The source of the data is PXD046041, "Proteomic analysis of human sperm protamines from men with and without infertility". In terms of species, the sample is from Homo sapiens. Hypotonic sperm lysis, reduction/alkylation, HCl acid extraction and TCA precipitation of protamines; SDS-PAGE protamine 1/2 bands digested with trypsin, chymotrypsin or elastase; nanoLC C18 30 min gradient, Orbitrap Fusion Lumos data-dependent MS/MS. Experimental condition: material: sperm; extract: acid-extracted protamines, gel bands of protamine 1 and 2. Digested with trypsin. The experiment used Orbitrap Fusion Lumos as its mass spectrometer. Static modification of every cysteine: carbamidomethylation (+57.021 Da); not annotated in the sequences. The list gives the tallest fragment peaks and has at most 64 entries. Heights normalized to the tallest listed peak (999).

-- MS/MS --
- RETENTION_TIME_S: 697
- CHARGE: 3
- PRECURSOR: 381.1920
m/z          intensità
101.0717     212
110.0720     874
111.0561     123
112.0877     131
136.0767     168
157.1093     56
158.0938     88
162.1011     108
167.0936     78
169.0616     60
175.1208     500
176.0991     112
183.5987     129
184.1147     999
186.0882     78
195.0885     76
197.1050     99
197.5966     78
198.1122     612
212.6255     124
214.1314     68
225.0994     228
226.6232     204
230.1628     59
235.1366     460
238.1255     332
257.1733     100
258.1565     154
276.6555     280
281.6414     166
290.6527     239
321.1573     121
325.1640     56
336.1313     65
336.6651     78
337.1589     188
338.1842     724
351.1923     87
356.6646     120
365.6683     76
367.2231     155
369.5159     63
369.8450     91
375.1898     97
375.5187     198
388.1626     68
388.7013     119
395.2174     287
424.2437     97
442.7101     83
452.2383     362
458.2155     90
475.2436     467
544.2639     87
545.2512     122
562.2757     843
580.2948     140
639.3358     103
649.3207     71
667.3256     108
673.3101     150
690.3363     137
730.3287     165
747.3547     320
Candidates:
1. RTHGQSHYR - 0.99
Monoisotopic mass: 1140.5537 Da
Error: +0.4 ppm
Share of listed intensity explained: 75%
Cleavages seen: 7 of 8
Protein match: Protamine-2 (PRM2, P04554)
Protein positions: 46-54
Protein's organism: Homo sapiens
Measured neutral mass: 1140.554 Da
Specificity: one end was not made by the enzyme
Ion assignments: 110.0720 immonium H; 562.2757 y4; 338.1842 y2; 198.1122 b3 2+; 175.1208 y1; 475.2436 y3; 452.2383 b4; 238.1255 y3 2+; 747.3547 y6; 395.2174 b3; 290.6527 b5 2+; 225.0994 internal SH; 101.0717 immonium Q; 226.6232 b4 2+; 375.5187 precursor-NH3 3+; 337.1589 y5-NH3 2+; 136.0767 immonium Y; 281.6414 y4 2+; 730.3287 y6-NH3; 367.2231 a3; 258.1565 b2; 673.3101 y5-NH3; 580.2948 b5; 690.3363 y5; 112.0877 immonium R-NH3; 545.2512 y4-NH3; 321.1573 y2-NH3; 667.3256 b6; 639.3358 a6; 197.1050 internal SH-CO; 375.1898 precursor-H2O 3+; 424.2437 a4; 458.2155 y3-NH3; 158.0938 y1-NH3; 544.2639 y4-H2O; 442.7101 y7 2+; 186.0882 internal GQ; 336.6651 y5-H2O 2+; 167.0936 internal HG-CO; 195.0885 internal HG; 365.6683 y6-NH3 2+; 649.3207 b6-H2O; 388.1626 internal SHY; 230.1628 a2; 325.1640 b6-H2O 2+; 157.1093 y1-H2O